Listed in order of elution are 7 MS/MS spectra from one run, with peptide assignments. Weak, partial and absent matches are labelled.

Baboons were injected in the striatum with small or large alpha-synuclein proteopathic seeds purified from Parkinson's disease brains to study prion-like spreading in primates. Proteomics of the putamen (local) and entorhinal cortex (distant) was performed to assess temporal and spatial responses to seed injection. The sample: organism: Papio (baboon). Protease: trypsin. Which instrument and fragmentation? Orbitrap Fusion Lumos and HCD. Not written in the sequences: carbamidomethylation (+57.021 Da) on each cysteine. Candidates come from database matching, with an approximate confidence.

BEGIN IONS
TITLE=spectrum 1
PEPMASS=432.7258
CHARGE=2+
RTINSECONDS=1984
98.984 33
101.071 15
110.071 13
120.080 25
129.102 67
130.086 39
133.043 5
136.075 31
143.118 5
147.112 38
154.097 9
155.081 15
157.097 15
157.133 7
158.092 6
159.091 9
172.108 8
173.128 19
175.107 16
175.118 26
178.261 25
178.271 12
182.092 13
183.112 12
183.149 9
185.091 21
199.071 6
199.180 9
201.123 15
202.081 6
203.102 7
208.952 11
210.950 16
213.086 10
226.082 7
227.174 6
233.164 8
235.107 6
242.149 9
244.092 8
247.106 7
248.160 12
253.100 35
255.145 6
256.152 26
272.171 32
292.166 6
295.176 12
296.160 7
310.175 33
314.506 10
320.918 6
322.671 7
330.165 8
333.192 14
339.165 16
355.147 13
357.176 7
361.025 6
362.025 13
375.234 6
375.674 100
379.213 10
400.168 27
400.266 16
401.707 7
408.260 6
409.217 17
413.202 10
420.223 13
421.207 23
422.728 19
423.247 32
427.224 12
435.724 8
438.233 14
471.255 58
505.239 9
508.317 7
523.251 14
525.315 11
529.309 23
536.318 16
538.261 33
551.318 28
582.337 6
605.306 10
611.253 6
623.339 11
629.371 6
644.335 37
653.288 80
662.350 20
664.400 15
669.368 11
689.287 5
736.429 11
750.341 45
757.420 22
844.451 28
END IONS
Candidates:
* TTSLEWK - 65%
* another sequence or form - 35%
Fragment ions: 129.102 is y1-H2O, 130.086 is y1-NH3, 147.112 is y1, 644.335 is y5-H2O, 185.091 is b2-H2O, 662.350 is y5, 175.107 is a2, 333.192 is y2, 159.091 is imm W, 203.102 is b2, 322.671 is y5-H2O²⁺
Likely also present: LPDESFR, charge 2, m/z 432.22; its peaks: 175.118 is y1, 409.217 is y3, 538.261 is y4, 653.288 is y5, 750.341 is y6

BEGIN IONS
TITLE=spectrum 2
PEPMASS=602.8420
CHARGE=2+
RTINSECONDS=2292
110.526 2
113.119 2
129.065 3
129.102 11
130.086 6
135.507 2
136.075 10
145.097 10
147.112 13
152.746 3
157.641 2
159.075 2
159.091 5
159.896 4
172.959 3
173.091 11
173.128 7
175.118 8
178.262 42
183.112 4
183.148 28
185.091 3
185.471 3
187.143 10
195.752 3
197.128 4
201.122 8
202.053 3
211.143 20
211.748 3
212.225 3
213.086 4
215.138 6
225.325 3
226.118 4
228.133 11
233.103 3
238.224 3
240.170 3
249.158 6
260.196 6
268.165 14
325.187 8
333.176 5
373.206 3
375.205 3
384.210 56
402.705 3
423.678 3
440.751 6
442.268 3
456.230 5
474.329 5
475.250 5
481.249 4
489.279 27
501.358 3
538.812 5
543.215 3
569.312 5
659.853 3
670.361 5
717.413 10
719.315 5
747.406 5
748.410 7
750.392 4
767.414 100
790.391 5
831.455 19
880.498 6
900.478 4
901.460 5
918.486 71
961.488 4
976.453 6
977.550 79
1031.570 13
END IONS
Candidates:
* GAVPLPTISGHR - 99%
Fragment ions: 767.414 is y7, 977.550 is y9, 384.210 is y7²⁺, 183.148 is int. PL-CO, 489.279 is y9²⁺, 211.143 is int. PL, 268.165 is int. AVP, 228.133 is b3, 187.143 is int. TI-CO, 201.122 is int. IS, 325.187 is b4, 175.118 is y1, 173.128 is int. IS-CO, 440.751 is y8²⁺, 880.498 is y8, 215.138 is int. TI, 456.230 is y4, 538.812 is y10²⁺, 569.312 is y5, 670.361 is y6, 750.392 is y7-NH3, 197.128 is int. VP, 183.112 is int. IS-H2O, 375.205 is y7-H2O²⁺, 129.065 is b2
Likely also present: YPSHSFIGEESVAAGEK, charge 3, m/z 603.29; its peaks: 147.112 is y1, 333.176 is y3, 475.250 is y5, 719.315 is b6, 790.391 is y8, 976.453 is y10

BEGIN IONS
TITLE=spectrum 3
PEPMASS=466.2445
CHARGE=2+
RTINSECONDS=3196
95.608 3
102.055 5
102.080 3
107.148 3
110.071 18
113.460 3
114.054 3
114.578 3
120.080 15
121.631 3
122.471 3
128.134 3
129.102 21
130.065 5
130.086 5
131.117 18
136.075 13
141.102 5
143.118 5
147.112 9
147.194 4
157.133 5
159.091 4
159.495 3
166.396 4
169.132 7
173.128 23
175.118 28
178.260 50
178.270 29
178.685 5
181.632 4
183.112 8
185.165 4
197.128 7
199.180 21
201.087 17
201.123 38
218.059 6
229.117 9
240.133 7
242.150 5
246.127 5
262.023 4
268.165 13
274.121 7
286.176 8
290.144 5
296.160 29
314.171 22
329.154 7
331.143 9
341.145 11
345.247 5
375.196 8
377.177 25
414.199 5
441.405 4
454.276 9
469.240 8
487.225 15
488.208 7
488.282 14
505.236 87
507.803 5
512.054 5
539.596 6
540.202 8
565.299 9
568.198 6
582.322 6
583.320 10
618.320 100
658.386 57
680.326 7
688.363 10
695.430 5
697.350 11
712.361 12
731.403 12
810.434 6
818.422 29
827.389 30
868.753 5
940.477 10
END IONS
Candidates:
* [Acetyl]-ASLLQSDR - 99%
Fragment ions: 618.320 is y5, 505.236 is y4, 296.160 is b3-H2O, 175.118 is y1, 377.177 is y3, 314.171 is b3, 201.087 is b2, 487.225 is y4-H2O, 731.403 is y6, 286.176 is a3, 488.208 is y4-NH3, 290.144 is y2, 114.054 is b1

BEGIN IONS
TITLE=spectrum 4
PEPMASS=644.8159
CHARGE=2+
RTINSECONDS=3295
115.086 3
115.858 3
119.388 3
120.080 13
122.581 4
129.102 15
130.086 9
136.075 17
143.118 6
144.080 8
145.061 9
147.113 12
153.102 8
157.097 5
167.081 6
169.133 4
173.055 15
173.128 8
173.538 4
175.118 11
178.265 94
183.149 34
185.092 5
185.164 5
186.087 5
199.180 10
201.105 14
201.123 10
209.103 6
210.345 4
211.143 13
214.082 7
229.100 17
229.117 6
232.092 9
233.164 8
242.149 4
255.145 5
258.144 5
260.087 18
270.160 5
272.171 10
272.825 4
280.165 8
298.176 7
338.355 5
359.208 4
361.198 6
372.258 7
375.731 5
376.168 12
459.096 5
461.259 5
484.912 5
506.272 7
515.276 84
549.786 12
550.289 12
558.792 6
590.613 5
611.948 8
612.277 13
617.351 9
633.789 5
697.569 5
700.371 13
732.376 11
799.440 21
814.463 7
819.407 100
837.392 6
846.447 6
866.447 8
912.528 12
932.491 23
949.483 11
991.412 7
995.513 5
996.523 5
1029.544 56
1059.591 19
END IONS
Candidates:
* DGSPISDDLLEK - 99%
Fragment ions: 819.407 is y7, 515.276 is y9²⁺, 1029.544 is y9, 932.491 is y8, 260.087 is b3, 129.102 is y1-H2O, 173.055 is b2, 550.289 is y10-H2O²⁺ iso1, 549.786 is y10-H2O²⁺, 147.113 is y1, 732.376 is y6, 617.351 is y5, 145.061 is a2, 232.092 is a3, 130.086 is y1-NH3, 280.165 is int. SPI-H2O, 298.176 is int. SPI, 506.272 is y9-H2O²⁺, 558.792 is y10²⁺, 258.144 is y2-H2O

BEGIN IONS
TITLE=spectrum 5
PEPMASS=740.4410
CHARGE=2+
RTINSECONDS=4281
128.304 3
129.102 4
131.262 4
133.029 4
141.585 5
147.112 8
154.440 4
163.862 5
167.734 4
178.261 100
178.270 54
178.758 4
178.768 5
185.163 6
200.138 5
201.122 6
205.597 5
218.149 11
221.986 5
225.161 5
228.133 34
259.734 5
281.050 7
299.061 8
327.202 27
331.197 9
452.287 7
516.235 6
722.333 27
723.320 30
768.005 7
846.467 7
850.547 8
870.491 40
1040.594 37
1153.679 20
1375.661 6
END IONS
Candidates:
* LNVIGIPSEIISPK - 90%
Fragment ions: 870.491 is y8, 1040.594 is y10, 228.133 is b2, 327.202 is b3, 1153.679 is y11, 331.197 is y3, 147.112 is y1, 200.138 is a2, 129.102 is y1-H2O

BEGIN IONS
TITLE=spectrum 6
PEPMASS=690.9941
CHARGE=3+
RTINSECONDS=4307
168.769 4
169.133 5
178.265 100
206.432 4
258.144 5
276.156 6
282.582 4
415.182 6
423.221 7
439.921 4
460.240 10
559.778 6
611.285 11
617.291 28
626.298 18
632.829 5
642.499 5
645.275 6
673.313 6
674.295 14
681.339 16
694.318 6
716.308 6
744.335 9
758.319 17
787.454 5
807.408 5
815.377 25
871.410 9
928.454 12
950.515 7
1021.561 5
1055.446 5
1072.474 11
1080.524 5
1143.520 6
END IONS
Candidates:
* VPSTETEALASNLM[Oxidation]GMFEK - 95%
Fragment ions: 815.377 is b8, 758.319 is y6, 928.454 is b9, 611.285 is y5, 1072.474 is y9, 871.410 is y7, 744.335 is b7, 423.221 is y3, 415.182 is int. PSTE, 645.275 is int. PSTETE, 276.156 is y2, 694.318 is y6-CH4SO, 1143.520 is y10, 1055.446 is y9-NH3, 807.408 is y7-CH4SO, 258.144 is y2-H2O, 169.133 is a2

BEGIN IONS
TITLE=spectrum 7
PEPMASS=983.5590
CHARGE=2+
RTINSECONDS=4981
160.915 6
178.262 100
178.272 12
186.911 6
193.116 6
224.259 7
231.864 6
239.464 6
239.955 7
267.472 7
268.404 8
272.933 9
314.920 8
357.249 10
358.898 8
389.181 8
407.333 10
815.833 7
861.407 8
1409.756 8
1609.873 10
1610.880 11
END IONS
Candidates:
* [Gln->pyro-Glu]-QPPYQLRPSLFVLSPIK - 60%
* another sequence or form - 40%
Fragment ions: 1610.880 is b14 iso1, 357.249 is y3, 1609.873 is b14, 1409.756 is b12